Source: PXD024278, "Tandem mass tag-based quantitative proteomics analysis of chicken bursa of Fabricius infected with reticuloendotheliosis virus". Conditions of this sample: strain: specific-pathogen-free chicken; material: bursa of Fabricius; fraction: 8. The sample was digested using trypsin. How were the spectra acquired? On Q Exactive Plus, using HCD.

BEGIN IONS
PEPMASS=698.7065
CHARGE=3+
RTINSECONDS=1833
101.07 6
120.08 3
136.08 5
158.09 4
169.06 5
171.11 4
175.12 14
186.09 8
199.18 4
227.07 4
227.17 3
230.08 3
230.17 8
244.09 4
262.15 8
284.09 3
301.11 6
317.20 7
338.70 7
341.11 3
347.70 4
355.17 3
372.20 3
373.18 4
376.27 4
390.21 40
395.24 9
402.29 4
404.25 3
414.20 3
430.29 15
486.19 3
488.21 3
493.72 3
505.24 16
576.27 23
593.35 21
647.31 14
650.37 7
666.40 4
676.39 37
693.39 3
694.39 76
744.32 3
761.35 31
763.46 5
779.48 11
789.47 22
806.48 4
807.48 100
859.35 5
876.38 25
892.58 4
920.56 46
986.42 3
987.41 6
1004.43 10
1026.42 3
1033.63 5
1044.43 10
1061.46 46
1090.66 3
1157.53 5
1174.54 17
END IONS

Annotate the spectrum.
101.07 = Q immonium, 136.08 = Y immonium, 158.09 = y1-17, 171.11 = int. LG, 175.12 = y1, 186.09 = int. GQ, 199.18 = int. LI-28, 227.17 = int. LI, 230.08 = int. DN, 230.17 = tag ion, 244.09 = int. QD, 262.15 = y2, 301.11 = int. GQD, 317.20 = b1, 372.20 = y3-18, 373.18 = y3-17, 390.21 = y3, 402.29 = a2, 414.20 = int. LGQD, 430.29 = b2, 488.21 = y4-17, 493.72 = y9-18(2+), 505.24 = y4, 576.27 = y5, 593.35 = b3, 647.31 = y6, 666.40 = a4, 676.39 = b4-18, 694.39 = b4, 744.32 = y7-17, 761.35 = y7, 779.48 = a5, 789.47 = b5-18, 807.48 = b5, 859.35 = y8-17, 876.38 = y8, 920.56 = b6, 986.42 = y9-18, 987.41 = y9-17, 1004.43 = y9, 1044.43 = y10-17, 1061.46 = y10, 1090.66 = b8, 1174.54 = y11

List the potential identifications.
[TMT6plex]-SIYTLILGQDNAADQSR
Estimated confidence: 0.99

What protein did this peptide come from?
ER membrane protein complex subunit 3 (EMC3, E1BQV4), residues 181 to 197.

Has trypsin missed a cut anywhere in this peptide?
The peptide contains none.

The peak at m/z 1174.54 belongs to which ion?
Peak m/z 1174.54 -> y11: the last 11 residues (LGQDNAADQSR), charge 1+.